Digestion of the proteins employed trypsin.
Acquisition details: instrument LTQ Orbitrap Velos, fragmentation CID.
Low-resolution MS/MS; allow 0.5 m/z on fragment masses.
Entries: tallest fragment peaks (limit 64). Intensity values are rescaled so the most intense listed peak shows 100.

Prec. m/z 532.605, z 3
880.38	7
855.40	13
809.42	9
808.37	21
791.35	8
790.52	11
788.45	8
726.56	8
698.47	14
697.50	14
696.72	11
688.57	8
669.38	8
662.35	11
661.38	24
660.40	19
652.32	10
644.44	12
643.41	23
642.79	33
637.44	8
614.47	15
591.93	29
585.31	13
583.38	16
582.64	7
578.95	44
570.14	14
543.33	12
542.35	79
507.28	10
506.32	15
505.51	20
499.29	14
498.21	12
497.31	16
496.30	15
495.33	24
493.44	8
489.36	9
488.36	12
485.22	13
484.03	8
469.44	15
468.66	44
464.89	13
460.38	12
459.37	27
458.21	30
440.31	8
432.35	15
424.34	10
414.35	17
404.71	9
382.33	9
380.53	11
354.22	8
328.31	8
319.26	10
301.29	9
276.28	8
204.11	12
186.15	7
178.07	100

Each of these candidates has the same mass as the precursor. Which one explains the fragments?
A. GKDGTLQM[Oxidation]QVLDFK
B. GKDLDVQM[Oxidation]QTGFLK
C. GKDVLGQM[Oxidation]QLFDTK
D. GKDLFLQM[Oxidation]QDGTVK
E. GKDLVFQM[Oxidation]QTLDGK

E; GKDLVFQM[Oxidation]QTLDGK.

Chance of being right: 0.99
Fragment ions: 204.11 [y2], 319.26 [y3], 404.71 [y7^2], 414.35 [b4 or y4-18], 432.35 [y4], 468.66 [y8^2 or b8^2], 495.33 [b5-18], 542.35 [y9^2], 591.93 [y10^2], 643.41 [b6-17 or y6-18], 660.40 [b6], 661.38 [y6], 662.35 [y6 13C], 788.45 [b7], 808.37 [y7], 809.42 [y7 13C]